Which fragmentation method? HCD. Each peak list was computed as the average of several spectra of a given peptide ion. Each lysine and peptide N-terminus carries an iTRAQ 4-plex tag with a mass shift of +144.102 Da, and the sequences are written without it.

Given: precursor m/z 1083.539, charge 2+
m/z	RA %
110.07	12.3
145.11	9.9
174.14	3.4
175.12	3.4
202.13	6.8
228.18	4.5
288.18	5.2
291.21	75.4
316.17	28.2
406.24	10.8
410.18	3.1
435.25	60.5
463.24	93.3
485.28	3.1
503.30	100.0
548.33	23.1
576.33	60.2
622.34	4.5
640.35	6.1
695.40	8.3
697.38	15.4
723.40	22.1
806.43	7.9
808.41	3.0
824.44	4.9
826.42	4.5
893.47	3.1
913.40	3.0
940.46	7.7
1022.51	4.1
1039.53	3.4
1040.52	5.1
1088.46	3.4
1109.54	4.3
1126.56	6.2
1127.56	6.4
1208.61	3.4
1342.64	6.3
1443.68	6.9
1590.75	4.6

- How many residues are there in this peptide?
  17 amino acid residues.

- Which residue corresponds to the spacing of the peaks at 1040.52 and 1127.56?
  Here the gap is 87.04, a match for serine (S) with its residue mass of 87.03.

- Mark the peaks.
  imm(H) 110.07 | cleaved tag 145.11 | a1 174.14 | b1 202.13 | a2 288.18 | y1 291.21 | b2 316.17 | y2 406.24 | a3 435.25 | b3 463.24 | y3-H2O 485.28 | y3 503.30 | a4 548.33 | b4 576.33 | y4-H2O 622.34 | y4 640.35 | a5 695.40 | y5 697.38 | b5 723.40 | b6-H2O 806.43 | y6-H2O 808.41 | b6 824.44 | y6 826.42 | b7-H2O 893.47 | y7 940.46 | b8-H2O 1022.51 | y8 1039.53 | b8 1040.52 | b9-H2O 1109.54 | y9 1126.56 | b9 1127.56 | b10-H2O 1208.61 | y11 1342.64 | y12 1443.68 | y13 1590.75

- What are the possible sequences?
  1) GNFLFTSESVNEGHPDK (0.99)

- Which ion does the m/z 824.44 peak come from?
  m/z: 824.44 | Ion: b6 | Description: the first 6 residues (GNFLFT), charge 1+

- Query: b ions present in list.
  b1, b2, b3, b4, b5, b6, b8 and b9.

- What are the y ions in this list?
  y1, y2, y3, y4, y5, y6, y7, y8, y9, y11, y12 and y13.